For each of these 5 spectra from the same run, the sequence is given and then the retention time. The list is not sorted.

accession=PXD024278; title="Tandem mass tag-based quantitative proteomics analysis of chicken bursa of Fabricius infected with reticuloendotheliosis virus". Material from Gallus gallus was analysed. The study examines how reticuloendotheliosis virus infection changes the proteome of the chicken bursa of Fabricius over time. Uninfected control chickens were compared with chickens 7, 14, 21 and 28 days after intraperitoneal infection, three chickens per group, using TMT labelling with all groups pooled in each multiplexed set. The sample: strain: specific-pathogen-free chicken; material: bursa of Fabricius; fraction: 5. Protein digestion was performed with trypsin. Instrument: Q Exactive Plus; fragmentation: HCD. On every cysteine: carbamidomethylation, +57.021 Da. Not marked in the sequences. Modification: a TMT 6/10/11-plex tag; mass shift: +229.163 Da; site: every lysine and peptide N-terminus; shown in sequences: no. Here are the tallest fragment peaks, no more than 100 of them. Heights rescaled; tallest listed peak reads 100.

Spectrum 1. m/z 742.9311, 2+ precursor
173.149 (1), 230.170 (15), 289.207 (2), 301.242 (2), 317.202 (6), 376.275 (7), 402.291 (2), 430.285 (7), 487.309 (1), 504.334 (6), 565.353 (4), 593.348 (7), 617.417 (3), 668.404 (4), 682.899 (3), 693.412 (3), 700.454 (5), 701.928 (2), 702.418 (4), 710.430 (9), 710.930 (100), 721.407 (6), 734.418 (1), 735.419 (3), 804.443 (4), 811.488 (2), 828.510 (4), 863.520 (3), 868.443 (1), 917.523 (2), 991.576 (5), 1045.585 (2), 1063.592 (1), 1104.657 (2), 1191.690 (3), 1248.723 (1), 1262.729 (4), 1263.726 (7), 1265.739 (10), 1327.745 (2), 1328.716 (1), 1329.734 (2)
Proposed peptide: SLYQM(ox)IQK
P(correct): 0.99
Ion assignments: 376.275 (y1), 504.334 (y2), 617.417 (y3), 317.202 (b1), 430.285 (b2), 593.348 (b3), 721.407 (b4), 868.443 (b5), 487.309 (y2-NH3), 700.454 (y4-CH4SO), 828.510 (y5-CH4SO), 991.576 (y6-CH4SO), 1104.657 (y7-CH4SO), 804.443 (b5-CH4SO), 917.523 (b6-CH4SO), 1045.585 (b7-CH4SO), 289.207 (a1), 402.291 (a2), 565.353 (a3), 693.412 (a4), 710.930 (p-CH4SO++), 734.418 (p-NH3++), 230.170 (cleaved tag)
Elution time: 20.0 minutes

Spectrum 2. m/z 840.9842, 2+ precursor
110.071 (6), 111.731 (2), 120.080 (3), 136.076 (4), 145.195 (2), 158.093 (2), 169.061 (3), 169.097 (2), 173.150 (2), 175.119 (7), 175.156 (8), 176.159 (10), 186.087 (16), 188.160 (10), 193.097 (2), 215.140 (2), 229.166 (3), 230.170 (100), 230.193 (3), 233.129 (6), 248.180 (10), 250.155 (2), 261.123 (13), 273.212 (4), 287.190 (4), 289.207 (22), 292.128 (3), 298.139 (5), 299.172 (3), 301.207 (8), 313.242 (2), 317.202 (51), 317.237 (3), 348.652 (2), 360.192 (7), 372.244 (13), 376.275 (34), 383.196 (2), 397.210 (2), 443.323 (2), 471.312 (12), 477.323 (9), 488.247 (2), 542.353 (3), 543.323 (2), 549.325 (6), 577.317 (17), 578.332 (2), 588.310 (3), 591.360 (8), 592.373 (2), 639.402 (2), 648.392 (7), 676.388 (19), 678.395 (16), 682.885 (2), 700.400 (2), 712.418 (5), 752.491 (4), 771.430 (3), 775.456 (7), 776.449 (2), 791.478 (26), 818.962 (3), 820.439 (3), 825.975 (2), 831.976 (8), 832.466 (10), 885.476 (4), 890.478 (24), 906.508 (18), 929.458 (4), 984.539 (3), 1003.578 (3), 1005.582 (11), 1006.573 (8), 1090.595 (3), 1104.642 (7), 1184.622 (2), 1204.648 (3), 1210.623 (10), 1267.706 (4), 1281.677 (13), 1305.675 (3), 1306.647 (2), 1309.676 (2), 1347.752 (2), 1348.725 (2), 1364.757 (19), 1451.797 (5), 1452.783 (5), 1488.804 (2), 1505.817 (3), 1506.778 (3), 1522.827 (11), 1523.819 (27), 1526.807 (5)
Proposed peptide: SPYVVDLSNTK
P(correct): 0.99
Ion assignments: 376.275 (y1), 477.323 (y2), 591.360 (y3), 678.395 (y4), 791.478 (y5), 906.508 (y6), 1005.582 (y7), 1104.642 (y8), 1267.706 (y9), 1364.757 (y10), 682.885 (y10++), 317.202 (b1), 577.317 (b3), 676.388 (b4), 775.456 (b5), 890.478 (b6), 1003.578 (b7), 1090.595 (b8), 1204.648 (b9), 1305.675 (b10), 289.207 (a1), 549.325 (a3), 648.392 (a4), 831.976 (p-H2O++), 832.466 (p-NH3++), 233.129 (internal PY-CO), 261.123 (internal PY), 360.192 (internal PYV), 136.076 (imm(Y)), 230.170 (cleaved tag)
Elution time: 23.8 minutes

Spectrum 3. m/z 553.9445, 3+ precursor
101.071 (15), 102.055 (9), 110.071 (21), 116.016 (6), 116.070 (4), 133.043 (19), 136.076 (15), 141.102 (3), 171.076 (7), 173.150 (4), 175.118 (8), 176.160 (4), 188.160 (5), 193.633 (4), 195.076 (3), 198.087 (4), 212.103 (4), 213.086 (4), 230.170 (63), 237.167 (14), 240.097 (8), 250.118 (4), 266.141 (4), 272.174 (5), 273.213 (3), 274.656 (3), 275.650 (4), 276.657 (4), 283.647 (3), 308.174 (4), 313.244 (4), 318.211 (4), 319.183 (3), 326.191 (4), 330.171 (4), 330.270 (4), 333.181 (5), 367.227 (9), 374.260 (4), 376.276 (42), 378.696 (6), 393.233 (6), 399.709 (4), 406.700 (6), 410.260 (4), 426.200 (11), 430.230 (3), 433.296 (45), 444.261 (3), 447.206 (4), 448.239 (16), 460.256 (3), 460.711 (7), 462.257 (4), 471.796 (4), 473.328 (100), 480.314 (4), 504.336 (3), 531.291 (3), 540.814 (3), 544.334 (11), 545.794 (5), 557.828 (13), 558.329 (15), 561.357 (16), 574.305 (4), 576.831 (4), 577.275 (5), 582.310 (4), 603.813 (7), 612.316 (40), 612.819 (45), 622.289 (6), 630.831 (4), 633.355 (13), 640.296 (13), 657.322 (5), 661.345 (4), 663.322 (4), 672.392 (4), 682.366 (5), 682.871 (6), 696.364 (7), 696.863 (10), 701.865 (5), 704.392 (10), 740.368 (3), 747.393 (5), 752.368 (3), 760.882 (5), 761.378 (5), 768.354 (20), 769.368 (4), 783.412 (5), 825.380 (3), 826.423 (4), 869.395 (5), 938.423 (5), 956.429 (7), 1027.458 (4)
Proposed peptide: YCSQTSACPK
P(correct): 0.99
Ion assignments: 376.276 (y1), 473.328 (y2), 237.167 (y2++), 633.355 (y3), 704.392 (y4), 393.233 (b1), 640.296 (b3), 768.354 (b4), 869.395 (b5), 956.429 (b6), 1027.458 (b7), 622.289 (b3-H2O), 938.423 (b6-H2O), 101.071 (imm(Q)), 133.043 (imm(C(cam))), 136.076 (imm(Y)), 230.170 (cleaved tag)
Elution time: 12.0 minutes

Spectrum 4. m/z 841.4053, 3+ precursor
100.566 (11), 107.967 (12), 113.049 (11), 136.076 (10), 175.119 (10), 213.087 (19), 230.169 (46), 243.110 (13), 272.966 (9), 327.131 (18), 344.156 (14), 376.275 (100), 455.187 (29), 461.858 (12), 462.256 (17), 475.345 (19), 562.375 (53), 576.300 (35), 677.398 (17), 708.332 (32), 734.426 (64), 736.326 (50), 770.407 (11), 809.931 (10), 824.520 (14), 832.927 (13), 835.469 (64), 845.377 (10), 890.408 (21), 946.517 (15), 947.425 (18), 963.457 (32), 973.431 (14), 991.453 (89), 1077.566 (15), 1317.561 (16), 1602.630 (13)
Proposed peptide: TMNCPGTPDNQNQTGDSVK
P(correct): 0.99
Ion assignments: 376.275 (y1), 475.345 (y2), 562.375 (y3), 677.398 (y4), 734.426 (y5), 835.469 (y6), 1077.566 (y8), 462.256 (b2), 576.300 (b3), 736.326 (b4), 890.408 (b6), 991.453 (b7), 1317.561 (b10), 946.517 (y7-NH3), 973.431 (b7-H2O), 708.332 (a4), 963.457 (a7), 213.087 (internal PD), 243.110 (internal NQ), 327.131 (internal PDN), 344.156 (internal NQT), 455.187 (internal PDNQ), 230.169 (cleaved tag)
Elution time: 14.4 minutes

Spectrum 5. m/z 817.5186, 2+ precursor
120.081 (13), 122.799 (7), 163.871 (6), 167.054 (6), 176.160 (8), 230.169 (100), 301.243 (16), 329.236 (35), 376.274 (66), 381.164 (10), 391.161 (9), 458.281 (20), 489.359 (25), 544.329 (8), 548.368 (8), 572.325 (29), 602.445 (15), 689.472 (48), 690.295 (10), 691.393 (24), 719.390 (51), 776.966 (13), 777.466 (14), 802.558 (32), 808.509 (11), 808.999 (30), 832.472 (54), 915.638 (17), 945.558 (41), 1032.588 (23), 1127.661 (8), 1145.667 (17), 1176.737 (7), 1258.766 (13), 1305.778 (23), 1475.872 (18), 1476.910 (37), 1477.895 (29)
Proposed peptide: VENFIISLIK
P(correct): 0.99
Ion assignments: 376.274 (y1), 489.359 (y2), 602.445 (y3), 689.472 (y4), 802.558 (y5), 915.638 (y6), 1176.737 (y8), 1305.778 (y9), 329.236 (b1), 458.281 (b2), 572.325 (b3), 719.390 (b4), 832.472 (b5), 945.558 (b6), 1032.588 (b7), 1145.667 (b8), 1258.766 (b9), 1127.661 (b8-H2O), 301.243 (a1), 544.329 (a3), 691.393 (a4), 808.509 (p-H2O++), 808.999 (p-NH3++), 391.161 (internal ENF), 120.081 (imm(F)), 230.169 (cleaved tag)
Elution time: 37.5 minutes